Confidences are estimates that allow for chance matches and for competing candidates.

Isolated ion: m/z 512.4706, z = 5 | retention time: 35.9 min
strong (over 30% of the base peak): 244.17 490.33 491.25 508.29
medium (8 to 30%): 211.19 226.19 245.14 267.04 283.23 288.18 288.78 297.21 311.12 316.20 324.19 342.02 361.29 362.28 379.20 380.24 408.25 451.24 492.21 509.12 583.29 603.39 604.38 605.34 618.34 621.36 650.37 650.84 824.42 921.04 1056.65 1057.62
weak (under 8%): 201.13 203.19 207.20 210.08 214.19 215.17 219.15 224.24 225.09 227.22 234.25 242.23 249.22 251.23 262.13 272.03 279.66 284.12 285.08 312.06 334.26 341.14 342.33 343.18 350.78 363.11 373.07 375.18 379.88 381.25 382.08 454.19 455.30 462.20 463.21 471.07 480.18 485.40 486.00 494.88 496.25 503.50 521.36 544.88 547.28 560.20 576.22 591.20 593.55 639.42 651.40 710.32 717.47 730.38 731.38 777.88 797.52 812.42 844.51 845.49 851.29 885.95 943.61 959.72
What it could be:
- QLHEIPAFYC(cam)PDKNKVNFIPK (prob. 0.99)
Mods: carbamidomethylation on C10; Error: +0.6 ppm; Share of listed intensity explained: 44%; Bonds covered: 11 of 20; Protein: Protein FAM117B (FAM117B, Q6P1L5); Residues: 487-507; Protein's organism: Homo sapiens
Peak assignments:
244.17: y2+
491.25: b4-NH3+
508.29: b4+
490.33: b4-H2O+
604.38: b5-NH3+
362.28: b3-NH3+
226.19: y2-H2O+
361.29: b3-H2O+
492.21: b4-NH3+ 13C
379.20: b3+
650.37: y11++
605.34: b5-NH3+ 13C
621.36: b5+
921.04: y15++
618.34: y5+
311.12: b5++
603.39: b5-H2O+
717.47: y6+
845.49: y7+
363.11: b3-NH3+ 13C
214.19: a2+
242.23: b2+
959.72: y8+

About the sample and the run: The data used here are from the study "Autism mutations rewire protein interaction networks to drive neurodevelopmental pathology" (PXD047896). Material from Homo sapiens was analysed. Conditions of this sample: method: Orbitrap Fusion Lumos, label-free. Enzymatic digestion was performed using trypsin. MS/MS fragmentation: HCD. Fragment masses are of low resolution, good to about 0.5 m/z.